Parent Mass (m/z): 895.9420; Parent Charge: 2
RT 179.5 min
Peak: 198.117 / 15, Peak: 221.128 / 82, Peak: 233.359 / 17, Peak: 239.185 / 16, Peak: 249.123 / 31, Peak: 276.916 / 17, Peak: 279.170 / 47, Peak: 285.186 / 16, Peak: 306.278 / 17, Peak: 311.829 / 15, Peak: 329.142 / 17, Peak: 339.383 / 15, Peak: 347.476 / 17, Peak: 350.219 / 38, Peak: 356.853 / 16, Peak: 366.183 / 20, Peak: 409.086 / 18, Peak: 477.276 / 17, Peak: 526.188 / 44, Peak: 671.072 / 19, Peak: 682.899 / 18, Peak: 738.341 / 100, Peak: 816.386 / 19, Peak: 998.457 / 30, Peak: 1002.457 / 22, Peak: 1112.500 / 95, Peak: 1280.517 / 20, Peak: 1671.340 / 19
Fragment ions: 279.170 y2+ +FI, 350.219 b3+ +IVH, 738.341 b7+, 998.457 b9+ +PY, 1112.500 b10+ +N
Proposed peptides:
1. IVHSGEDPYNWLTFI [90%]
Modifications: none | Formula: C85H119N19O24 | Mass error: +1.1 ppm | Explained intensity: 38% | Bond coverage: 5 of 14 | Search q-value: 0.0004 | Protein match: Branched-chain-amino-acid aminotransferase (ilvE, Q8KC21) | Position in protein: 289-303 | Species: Chlorobaculum tepidum

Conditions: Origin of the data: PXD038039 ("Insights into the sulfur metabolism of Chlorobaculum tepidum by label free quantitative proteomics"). The sample was taken from Chlorobaculum tepidum TLS. Experimental condition: material: whole cell lysate; time: 40 hours post incubation. Digestion of the proteins employed trypsin. Dissociation method: HCD.